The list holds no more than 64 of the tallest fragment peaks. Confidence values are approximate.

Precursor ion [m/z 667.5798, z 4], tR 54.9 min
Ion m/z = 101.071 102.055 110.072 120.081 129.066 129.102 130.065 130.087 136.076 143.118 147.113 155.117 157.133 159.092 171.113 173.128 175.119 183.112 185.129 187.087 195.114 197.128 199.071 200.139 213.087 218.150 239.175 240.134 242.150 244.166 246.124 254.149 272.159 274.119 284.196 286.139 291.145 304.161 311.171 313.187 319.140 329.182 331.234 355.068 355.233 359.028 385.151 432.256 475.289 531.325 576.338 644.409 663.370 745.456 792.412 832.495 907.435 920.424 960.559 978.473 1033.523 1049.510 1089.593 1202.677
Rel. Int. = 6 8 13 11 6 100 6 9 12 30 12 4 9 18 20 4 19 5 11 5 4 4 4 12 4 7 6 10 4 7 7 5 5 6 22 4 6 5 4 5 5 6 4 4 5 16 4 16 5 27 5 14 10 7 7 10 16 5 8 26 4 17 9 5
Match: AKESWEM(+15.99)NSEEKLEQSTIVKER
Reliability: 0.99
Modifications: oxidation on M7 | Molecular formula: C112H183N31O42S | Theoretical neutral mass: 2666.2858 Da | Precursor error: +1.6 ppm | Intensity explained: 26% | Source protein: Peptidyl-prolyl cis-trans isomerase FKBP4 (FKBP4, Q02790) | Precursor neutral mass: 2666.290 Da
Identified fragments: imm(Q) at 101.071, imm(E) at 102.055, imm(W) at 159.092, y1+ at 175.119, b2-NH3+ at 183.112, b2+ at 200.139, y2+ at 304.161, b3-H2O+ at 311.171, b3+ at 329.182, y3+ at 432.256, y4+ at 531.325, y5+ at 644.409, y6+ at 745.456, y7+ at 832.495, y9+ at 1089.593, y10+ at 1202.677

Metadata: The biological source of the sample is Homo sapiens. Systematic proteome study of the inflammatory response of primary human endothelial cells and fibroblasts stimulated with interleukin 1-beta, with cells fractionated into secreted, cytoplasmic and nuclear proteins. This dataset holds the cytoplasmic fraction of stimulated umbilical vein endothelial cells only; unstimulated controls are in a separate dataset. Experimental condition: strain: HUVEC (primary human umbilical vein endothelial cells); material: endothelial cells; treatment: interleukin 1-beta; extract: cytoplasmic fraction; method: Q Exactive, data-dependent acquisition, label-free. Peptides were generated by digestion with trypsin. Method used for fragmentation: HCD.